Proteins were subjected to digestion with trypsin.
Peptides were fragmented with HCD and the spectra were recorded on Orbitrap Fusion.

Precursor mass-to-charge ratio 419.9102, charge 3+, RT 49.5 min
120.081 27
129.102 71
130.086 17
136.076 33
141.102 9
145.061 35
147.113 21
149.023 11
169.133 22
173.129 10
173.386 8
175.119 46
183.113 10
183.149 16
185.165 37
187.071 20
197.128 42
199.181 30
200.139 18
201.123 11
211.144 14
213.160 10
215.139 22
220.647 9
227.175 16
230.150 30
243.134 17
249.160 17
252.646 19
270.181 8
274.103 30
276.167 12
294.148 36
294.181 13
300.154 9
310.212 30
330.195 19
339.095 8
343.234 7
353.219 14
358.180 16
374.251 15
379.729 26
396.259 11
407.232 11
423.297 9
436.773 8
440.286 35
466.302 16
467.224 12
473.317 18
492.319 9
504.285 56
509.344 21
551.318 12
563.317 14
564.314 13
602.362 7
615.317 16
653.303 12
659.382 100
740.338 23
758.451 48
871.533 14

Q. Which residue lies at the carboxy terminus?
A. It is arginine (R).

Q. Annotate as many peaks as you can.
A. {"y1 +R": 175.119, "y3 +AK": 374.251, "y4 +V": 473.317, "y5 +E": 602.362, "y6 +G": 659.382, "y6²⁺": 330.195, "y7 +V": 758.451, "y7²⁺": 379.729, "y8 +L": 871.533, "b2 +SG": 145.061, "b3 +E": 274.103, "int. LVG": 270.181, "int. GEI": 300.154}

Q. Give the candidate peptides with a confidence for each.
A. SGEILVGEVAKR
Conf.: 0.99

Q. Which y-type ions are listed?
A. y1, y3, y4, y5, y6, y7 and y8.

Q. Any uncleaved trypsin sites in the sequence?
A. 1, C-terminal to K11.